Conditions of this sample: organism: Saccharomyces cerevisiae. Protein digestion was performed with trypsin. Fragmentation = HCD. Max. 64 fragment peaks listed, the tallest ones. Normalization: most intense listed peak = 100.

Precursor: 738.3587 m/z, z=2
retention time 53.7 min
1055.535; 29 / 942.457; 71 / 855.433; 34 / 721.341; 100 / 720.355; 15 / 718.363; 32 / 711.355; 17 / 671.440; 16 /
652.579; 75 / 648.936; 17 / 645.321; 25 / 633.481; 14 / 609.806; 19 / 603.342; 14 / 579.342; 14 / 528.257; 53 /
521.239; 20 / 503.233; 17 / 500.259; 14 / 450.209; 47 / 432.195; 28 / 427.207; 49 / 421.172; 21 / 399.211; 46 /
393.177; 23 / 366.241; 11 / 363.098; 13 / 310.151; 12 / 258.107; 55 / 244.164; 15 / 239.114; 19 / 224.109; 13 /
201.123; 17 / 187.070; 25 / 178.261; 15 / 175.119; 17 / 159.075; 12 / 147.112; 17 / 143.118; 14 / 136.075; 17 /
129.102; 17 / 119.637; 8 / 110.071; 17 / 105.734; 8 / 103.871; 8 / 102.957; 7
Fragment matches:
- y1 +K, 147.112
- y6, 603.342
- y7 +D, 718.363
- y8 +H, 855.433
- y9 +S, 942.457
- y10 +I, 1055.535
- y11 2+ +Y, 609.806
- y12 2+ +A, 645.321
- b2 +GE, 187.070
- b3 +A, 258.107
- b4 +Y, 421.172
- y1-H2O, 129.102
- a2, 159.075
- a4, 393.177
- imm(H), 110.071
- imm(Y), 136.075
Peptide candidates: {"GEAYISHDGGQTIK": 0.99}
Formula: C63H98N18O23 | Calculated monoisotopic mass: 1474.7052 Da | Precursor mass error: -1.6 ppm | Neutral mass: 1474.703 Da | Order not fixed by the main ion series: G1-E2, G9-I13